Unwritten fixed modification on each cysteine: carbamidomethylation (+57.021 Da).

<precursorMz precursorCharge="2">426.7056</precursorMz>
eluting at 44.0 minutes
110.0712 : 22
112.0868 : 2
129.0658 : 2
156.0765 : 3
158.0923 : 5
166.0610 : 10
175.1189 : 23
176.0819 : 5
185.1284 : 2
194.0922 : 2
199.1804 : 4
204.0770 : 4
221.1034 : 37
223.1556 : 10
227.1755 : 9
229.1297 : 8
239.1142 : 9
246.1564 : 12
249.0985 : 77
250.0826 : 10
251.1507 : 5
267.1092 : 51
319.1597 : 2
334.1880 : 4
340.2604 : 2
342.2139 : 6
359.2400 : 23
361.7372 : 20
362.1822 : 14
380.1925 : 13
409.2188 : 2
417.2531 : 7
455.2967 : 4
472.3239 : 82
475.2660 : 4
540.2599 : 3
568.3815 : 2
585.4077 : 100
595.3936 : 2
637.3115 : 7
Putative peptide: TNPMFSR
Conf.: 0.90
Mods: none
Precursor mass error: +0.8 ppm
Explained intensity: 7%
Backbone bonds with an ion: 4 of 6
Observed mass: 851.397 Da
Order not shown by the fragments: T1-N2, F5-S6
Annotation:
- y1, 175.1189
- y3, 409.2188
- y4, 540.2599
- y5, 637.3115
- y5²⁺, 319.1597
- y1-NH3, 158.0923
- imm(R-NH3), 112.0868
Likely interfering peptide: EHILLAR (2+), giving y2 246.1564, b2 267.1092, y3 359.2400, b3 380.1925, y4 472.3239, y5 585.4077

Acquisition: The digestion used trypsin. The fragmentation method was HCD, and the measurements were made on Orbitrap Exploris 480.